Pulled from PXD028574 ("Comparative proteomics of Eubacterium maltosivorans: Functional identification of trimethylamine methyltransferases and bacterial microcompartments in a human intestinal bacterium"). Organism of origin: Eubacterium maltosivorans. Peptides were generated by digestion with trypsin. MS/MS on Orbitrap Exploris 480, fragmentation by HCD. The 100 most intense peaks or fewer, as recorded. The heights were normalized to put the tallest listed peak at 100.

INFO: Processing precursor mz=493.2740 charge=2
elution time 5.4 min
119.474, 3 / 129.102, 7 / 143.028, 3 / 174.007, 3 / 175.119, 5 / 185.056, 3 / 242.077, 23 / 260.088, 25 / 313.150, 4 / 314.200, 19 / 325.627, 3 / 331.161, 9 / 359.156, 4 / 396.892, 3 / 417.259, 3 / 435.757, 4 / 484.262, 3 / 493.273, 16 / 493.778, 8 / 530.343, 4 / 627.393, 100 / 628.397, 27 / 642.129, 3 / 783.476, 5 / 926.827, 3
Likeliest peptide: DSGVPINKR
Est. probability: 0.99
Theoretical neutral mass: 984.5352 Da
Precursor error: -1.8 ppm
Explained intensity: 88%
Bond coverage: 7 of 8
Protein match: Xaa-His dipeptidase (CPZ25_002065, A0A4P9C6D1)
Residues: 130-138
Protein's organism: Eubacterium maltosivorans
Labelled peaks:
* 175.119 = y(1)
* 185.056 = b(2)-H2O
* 242.077 = b(3)-H2O
* 260.088 = b(3)
* 314.200 = y(5)++
* 331.161 = a(4)
* 359.156 = b(4)
* 417.259 = y(3)
* 435.757 = y(8)++
* 493.273 = prec++
* 493.778 = prec++ iso1
* 530.343 = y(4)
* 627.393 = y(5)
* 628.397 = y(5) iso1
* 783.476 = y(7)